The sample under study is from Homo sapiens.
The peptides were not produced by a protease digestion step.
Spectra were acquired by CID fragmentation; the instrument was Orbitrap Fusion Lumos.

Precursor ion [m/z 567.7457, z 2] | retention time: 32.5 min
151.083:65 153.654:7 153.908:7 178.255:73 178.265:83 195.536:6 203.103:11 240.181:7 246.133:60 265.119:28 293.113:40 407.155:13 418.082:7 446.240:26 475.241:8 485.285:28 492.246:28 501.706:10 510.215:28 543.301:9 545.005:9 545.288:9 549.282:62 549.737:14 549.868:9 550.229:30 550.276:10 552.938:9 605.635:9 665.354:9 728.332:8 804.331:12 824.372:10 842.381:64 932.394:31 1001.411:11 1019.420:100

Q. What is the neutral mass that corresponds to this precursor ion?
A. It comes to 1133.477 Da, via (m/z − 1.00728) × 2.

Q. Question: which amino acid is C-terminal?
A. Proline, i.e. P.

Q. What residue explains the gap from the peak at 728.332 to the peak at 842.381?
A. The residue mass of asparagine (N) is 114.043, which matches the gap of 114.049.

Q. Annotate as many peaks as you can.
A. y2 (203.103), y6 (728.332), y7 (842.381), b2 (293.113), b3 (407.155), b6 (804.331), b7 (932.394), b8 (1019.420), b8++ (510.215), y7-H2O (824.372), b8-H2O (1001.411), b8-NH3++ (501.706), a2 (265.119)

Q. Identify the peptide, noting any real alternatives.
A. YENPHYQSP, 0.99

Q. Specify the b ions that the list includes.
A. b2, b3, b6, b7 and b8.